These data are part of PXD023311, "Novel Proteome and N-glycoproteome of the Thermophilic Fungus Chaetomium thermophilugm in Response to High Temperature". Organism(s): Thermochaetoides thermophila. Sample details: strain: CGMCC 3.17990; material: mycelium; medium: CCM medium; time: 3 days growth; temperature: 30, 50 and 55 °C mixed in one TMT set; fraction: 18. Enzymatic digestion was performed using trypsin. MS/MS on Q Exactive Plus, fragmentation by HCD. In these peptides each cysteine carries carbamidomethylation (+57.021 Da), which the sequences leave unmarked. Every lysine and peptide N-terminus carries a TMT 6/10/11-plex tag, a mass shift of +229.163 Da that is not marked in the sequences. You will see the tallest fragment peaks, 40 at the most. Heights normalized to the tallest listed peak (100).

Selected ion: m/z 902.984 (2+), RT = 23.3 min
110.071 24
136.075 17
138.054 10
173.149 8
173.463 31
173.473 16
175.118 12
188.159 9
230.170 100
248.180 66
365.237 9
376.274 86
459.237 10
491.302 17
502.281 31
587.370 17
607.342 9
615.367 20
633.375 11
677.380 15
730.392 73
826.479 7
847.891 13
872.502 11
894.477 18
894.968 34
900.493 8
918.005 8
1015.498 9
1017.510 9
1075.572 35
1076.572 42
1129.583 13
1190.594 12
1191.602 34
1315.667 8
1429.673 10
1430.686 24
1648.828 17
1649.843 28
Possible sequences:
* GESINGNNLWDK (confidence 0.90)
Modifications: only the fixed ones; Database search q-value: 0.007; Protein: SH3b domain-containing protein (CTHT_0064900, G0SG36); Location: 57-68; Organism: Chaetomium thermophilum
Annotation:
whole tag: 230.170
y1: 376.274
b5: 730.392
y7 M+1: 1076.572
y7: 1075.572
y2: 491.302
y3: 677.380
b8: 1015.498